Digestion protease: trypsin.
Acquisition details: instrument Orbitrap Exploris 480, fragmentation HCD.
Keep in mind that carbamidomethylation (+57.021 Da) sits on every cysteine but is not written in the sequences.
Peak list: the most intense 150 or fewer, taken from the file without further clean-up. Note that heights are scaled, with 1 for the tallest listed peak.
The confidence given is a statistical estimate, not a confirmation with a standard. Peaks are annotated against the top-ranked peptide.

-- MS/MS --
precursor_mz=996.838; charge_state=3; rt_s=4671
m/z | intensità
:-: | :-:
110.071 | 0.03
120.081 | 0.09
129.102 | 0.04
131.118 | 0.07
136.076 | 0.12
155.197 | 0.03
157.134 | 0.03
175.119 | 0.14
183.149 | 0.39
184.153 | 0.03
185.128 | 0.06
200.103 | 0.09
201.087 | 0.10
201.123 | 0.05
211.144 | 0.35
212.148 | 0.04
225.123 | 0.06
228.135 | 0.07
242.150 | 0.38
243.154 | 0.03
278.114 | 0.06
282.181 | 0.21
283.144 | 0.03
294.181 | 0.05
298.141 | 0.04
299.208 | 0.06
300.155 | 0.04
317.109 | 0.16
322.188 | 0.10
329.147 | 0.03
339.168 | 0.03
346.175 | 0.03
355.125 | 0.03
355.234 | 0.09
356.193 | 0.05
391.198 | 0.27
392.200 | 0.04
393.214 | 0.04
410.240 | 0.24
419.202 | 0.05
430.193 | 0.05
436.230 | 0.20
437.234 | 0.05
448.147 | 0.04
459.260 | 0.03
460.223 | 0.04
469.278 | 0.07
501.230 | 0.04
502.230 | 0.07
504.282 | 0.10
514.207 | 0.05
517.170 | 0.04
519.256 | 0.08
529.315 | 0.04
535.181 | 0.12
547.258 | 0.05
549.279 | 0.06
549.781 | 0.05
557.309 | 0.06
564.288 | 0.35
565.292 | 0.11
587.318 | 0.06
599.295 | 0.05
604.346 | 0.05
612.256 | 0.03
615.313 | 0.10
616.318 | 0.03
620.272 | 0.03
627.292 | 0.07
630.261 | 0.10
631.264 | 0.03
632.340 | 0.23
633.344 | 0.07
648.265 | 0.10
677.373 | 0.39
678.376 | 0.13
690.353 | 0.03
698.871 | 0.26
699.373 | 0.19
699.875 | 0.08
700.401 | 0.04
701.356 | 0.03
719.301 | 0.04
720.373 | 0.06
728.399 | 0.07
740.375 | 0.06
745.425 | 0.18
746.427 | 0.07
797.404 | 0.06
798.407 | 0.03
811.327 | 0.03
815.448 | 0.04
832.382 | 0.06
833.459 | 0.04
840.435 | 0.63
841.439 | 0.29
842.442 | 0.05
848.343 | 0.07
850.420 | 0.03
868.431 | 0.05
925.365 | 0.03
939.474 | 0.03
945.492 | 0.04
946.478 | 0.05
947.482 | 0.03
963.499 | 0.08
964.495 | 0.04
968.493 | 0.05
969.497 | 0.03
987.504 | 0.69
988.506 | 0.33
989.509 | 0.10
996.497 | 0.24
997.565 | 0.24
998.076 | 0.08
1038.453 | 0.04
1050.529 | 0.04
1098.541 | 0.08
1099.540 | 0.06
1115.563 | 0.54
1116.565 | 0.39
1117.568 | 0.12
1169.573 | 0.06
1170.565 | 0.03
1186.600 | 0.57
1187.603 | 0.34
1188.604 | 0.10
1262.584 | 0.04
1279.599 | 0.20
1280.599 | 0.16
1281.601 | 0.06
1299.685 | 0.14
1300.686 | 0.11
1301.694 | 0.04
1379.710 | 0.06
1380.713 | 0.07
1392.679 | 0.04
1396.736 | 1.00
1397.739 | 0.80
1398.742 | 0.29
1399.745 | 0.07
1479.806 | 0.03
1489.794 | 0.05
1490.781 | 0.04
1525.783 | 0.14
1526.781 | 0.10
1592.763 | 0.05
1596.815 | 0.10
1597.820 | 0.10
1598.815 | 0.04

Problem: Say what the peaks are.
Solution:
120.081 immonium F
136.076 immonium Y
157.134 internal IA-CO
175.119 y1
183.149 internal PL-CO
184.153 internal PL-CO 13C
185.128 internal IA
200.103 internal AQ
201.087 internal AE
201.123 internal LS
211.144 internal PL
212.148 internal PL 13C
225.123 b2-NH3
228.135 internal IN
242.150 b2
243.154 b2 13C
278.114 internal NY
282.181 internal PLA
298.141 internal AEP
300.155 internal DIA
317.109 internal SGGD
322.188 y2
355.234 b3
356.193 internal QIN
391.198 internal INY
392.200 internal INY 13C
410.240 internal PLAQ
419.202 y3-NH3
436.230 y3
437.234 y3 13C
469.278 b4
504.282 internal INYL
519.256 internal QINY
547.258 y4-NH3
557.309 internal PLAQF
564.288 y4
565.292 y4 13C
604.346 a5
615.313 b5-NH3
616.318 b5-NH3 13C
632.340 b5
633.344 b5 13C
677.373 y5
678.376 y5 13C
690.353 y11-NH3(2+)
698.871 y11(2+)
699.373 y11(2+) 13C
699.875 y11(2+) 13C2
720.373 internal PLAQFY
728.399 b6-NH3
745.425 b6
746.427 b6 13C
840.435 y6
841.439 y6 13C
842.442 y6 13C2
945.492 b8-H2O
946.478 b8-NH3
947.482 b8-NH3 13C
963.499 b8
964.495 b8 13C
987.504 y7
988.506 y7 13C
989.509 y7 13C2
1050.529 b9
1098.541 y8-NH3
1099.540 y8-NH3 13C
1115.563 y8
1116.565 y8 13C
1117.568 y8 13C2
1169.573 y9-NH3
1186.600 y9
1187.603 y9 13C
1188.604 y9 13C2
1279.599 b12
1280.599 b12 13C
1281.601 b12 13C2
1299.685 y10
1300.686 y10 13C
1301.694 y10 13C2
1379.710 y11-NH3
1380.713 y11-NH3 13C
1392.679 b13
1396.736 y11
1397.739 y11 13C
1398.742 y11 13C2
1399.745 y11 13C3
1525.783 y12
1526.781 y12 13C
1592.763 b15
1596.815 y13
1597.820 y13 13C
1598.815 y13 13C2

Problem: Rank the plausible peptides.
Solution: LQINYLSMSGGDIAEPLAQFYIQNFR
Chance of being right: 0.99

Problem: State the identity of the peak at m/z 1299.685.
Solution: It is y10 at m/z 1299.685: the last 10 residues (LAQFYIQNFR), charge 1+.

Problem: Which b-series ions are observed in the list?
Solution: b2, b3, b4, b5, b6, b8, b9, b12, b13 and b15.